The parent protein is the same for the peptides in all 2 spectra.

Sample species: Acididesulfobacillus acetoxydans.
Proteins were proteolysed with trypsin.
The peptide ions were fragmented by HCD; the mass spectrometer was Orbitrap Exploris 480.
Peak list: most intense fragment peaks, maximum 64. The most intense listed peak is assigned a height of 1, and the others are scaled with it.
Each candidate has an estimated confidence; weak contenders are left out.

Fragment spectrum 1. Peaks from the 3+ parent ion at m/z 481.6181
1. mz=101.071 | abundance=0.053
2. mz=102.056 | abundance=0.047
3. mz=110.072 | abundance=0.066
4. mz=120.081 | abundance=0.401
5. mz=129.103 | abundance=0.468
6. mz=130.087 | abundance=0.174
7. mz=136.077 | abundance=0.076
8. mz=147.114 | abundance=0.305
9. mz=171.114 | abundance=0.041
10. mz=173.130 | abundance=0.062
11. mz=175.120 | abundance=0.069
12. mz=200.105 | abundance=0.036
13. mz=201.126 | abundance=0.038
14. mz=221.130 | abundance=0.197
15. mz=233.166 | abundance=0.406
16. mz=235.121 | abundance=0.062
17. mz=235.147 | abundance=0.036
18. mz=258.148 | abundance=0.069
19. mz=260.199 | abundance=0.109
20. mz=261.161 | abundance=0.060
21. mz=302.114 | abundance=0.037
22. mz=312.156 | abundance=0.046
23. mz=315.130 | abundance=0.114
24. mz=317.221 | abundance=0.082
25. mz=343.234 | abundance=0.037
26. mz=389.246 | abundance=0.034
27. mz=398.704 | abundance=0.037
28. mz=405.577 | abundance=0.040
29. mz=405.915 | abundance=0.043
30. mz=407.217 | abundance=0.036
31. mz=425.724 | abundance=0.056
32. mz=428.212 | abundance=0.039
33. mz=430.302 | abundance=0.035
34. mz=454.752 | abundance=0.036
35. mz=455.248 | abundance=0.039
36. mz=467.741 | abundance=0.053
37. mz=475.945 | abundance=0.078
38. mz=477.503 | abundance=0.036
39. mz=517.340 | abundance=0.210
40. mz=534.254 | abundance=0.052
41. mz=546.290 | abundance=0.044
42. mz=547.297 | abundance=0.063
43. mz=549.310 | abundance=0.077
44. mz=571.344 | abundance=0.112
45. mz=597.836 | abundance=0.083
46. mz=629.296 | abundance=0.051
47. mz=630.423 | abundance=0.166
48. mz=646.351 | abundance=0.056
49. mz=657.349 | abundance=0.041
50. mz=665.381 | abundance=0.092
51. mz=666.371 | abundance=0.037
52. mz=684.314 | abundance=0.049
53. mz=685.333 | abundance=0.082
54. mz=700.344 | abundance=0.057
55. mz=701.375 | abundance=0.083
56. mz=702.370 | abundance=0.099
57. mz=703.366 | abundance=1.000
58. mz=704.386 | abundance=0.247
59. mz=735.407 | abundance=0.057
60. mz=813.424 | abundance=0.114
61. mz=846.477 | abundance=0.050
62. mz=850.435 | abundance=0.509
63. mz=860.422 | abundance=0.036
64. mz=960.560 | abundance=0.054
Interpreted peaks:
* 102.056 = imm E
* 129.103 = y1-H2O
* 130.087 = y1-NH3
* 147.114 = y1
* 201.126 = a2
* 258.148 = int SLG
* 260.199 = y2
* 317.221 = y3
* 398.704 = b7-NH3++
* 407.217 = b7++
* 430.302 = y4
* 454.752 = b8-H2O++
* 455.248 = b8-NH3++
* 475.945 = precursor-NH3+++
* 517.340 = y5
* 630.423 = y6
* 665.381 = y12++
* 685.333 = b6
* 813.424 = b7
Call: IDRENGKISLGLK
Confidence: 99%

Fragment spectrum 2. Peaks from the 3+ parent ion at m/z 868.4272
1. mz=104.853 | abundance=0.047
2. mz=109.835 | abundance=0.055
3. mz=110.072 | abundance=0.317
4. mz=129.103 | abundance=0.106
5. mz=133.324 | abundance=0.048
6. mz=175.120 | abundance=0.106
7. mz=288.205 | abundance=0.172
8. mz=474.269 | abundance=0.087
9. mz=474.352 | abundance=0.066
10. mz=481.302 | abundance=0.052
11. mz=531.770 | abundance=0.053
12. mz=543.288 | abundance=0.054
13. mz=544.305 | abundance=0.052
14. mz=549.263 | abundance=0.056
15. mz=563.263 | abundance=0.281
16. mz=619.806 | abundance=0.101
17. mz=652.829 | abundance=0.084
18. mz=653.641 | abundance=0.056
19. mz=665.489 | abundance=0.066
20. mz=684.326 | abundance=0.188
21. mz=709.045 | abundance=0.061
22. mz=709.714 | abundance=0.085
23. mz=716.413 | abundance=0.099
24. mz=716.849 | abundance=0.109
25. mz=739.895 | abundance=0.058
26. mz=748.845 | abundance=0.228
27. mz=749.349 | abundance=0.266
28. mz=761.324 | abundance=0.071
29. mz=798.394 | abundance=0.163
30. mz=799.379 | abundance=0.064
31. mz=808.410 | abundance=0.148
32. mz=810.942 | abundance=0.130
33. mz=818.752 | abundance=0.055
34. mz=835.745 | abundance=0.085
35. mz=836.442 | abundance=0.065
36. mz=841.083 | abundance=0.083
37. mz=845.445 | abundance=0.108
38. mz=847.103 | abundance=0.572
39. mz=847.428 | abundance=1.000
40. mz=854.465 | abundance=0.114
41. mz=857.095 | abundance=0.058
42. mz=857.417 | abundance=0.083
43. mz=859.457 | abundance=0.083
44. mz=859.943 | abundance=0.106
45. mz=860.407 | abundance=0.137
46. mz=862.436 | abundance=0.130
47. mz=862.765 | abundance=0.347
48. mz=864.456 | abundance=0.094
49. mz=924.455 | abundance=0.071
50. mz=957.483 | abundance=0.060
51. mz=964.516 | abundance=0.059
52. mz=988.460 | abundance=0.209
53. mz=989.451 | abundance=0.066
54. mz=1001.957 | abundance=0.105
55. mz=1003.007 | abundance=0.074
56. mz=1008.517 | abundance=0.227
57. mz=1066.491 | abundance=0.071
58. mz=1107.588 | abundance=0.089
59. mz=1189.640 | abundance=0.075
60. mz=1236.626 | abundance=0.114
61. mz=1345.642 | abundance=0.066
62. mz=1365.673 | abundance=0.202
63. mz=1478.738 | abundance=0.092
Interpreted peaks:
* 110.072 = imm H
* 175.120 = y1
* 288.205 = y2
* 474.269 = y4
* 563.263 = b10++
* 619.806 = b11++
* 684.326 = b12++
* 716.413 = y6
* 748.845 = b13++
* 749.349 = b13++ 13C
* 761.324 = b7
* 798.394 = b14++
* 808.410 = y13++
* 845.445 = y7
* 860.407 = b8
* 862.436 = precursor-H2O+++
* 862.765 = precursor-H2O+++ 13C
* 924.455 = b9-CH4SO
* 957.483 = y16++
* 988.460 = b9
* 1008.517 = y8
* 1107.588 = y9
* 1236.626 = y10
* 1365.673 = y11
* 1478.738 = y12
Call: RAGEM[Oxidation]EAVQHLEEVYENKGEIR
Confidence: 99%

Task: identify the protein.
4-hydroxy-3-methylbut-2-enyl diphosphate reductase (ispH, A0A8S0WGN4).

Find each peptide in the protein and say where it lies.
RAGEMEAVQHLEEVYENKGEIR (395-416), IDRENGKISLGLK (554-566).

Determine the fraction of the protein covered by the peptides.
Sequence coverage: 35/692 residues, 5%.